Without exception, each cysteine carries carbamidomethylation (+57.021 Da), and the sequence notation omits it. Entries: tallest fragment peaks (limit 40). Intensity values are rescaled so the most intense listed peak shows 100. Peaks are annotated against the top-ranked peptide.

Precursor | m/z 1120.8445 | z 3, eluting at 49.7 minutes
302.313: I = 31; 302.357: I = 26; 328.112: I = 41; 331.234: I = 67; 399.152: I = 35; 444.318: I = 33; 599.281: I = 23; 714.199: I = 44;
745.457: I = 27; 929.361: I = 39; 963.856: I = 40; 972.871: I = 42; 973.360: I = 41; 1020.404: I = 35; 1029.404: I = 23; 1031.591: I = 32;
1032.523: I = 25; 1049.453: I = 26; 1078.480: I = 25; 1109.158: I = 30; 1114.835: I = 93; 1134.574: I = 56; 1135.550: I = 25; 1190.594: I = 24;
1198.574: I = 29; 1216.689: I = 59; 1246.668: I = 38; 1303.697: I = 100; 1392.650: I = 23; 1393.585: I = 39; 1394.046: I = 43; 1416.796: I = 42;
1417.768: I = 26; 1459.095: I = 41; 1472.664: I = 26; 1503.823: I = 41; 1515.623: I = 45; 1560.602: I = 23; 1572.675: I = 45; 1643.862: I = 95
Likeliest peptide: no confident match

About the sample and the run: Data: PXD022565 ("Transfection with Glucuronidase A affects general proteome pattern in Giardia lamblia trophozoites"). Material from Giardia duodenalis assemblage B was analysed. The sample: strain: WBC6; material: trophozoites; genotype: wild type (untransfected); medium: modified TYI-S-33. The proteins had been digested by trypsin. Note that the data were acquired on Q Exactive HF with HCD fragmentation.